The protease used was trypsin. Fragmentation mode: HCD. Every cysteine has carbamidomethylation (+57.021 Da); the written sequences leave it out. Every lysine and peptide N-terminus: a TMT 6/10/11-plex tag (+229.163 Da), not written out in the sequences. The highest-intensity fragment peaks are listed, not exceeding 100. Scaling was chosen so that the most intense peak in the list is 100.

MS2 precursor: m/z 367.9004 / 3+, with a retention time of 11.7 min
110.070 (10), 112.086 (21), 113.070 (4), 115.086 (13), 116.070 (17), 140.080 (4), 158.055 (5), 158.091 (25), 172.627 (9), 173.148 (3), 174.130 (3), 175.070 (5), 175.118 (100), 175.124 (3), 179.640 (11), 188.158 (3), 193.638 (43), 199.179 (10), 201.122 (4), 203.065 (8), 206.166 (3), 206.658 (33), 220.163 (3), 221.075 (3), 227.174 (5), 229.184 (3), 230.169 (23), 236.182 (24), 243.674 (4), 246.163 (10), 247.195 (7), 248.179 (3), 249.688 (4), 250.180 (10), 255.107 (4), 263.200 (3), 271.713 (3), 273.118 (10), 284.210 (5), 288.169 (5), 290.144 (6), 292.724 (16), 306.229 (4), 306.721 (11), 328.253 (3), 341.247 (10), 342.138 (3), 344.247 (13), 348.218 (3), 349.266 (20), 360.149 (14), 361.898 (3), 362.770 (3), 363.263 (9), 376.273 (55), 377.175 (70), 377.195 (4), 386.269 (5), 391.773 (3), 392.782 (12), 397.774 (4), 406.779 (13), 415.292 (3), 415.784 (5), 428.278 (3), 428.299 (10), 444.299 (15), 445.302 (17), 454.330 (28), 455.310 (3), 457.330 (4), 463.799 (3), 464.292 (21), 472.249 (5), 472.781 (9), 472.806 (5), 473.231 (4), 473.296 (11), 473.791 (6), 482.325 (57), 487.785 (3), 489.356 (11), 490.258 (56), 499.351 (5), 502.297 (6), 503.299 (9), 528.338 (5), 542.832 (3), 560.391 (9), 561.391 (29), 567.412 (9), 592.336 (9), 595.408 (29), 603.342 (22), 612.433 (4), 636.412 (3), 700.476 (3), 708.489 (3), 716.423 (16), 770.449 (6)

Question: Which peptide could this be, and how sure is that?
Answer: RLIISDR, probability 99%

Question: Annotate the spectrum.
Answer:
  112.086 immonium R-17
  158.091 y1-17
  175.070 internal-SD-28
  175.118 y1
  193.638 b1^2+
  199.179 internal-LI-28
  201.122 internal-IS
  203.065 internal-SD
  227.174 internal-LI
  230.169 whole tag
  250.180 b2^2+
  273.118 y2-17
  290.144 y2
  306.721 b3^2+
  360.149 y3-17
  361.898 parent-18^3+
  363.263 b4^2+
  377.175 y3
  386.269 b1
  397.774 b5-18^2+
  406.779 b5^2+
  464.292 b6^2+
  472.249 y4-18
  473.231 y4-17
  482.325 b2-17
  490.258 y4
  499.351 b2
  595.408 b3-17
  603.342 y5
  612.433 b3
  708.489 b4-17
  716.423 y6

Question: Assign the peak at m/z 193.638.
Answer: m/z 193.638 is labelled b1^2+, which refers to the first residue (R), charge 2+.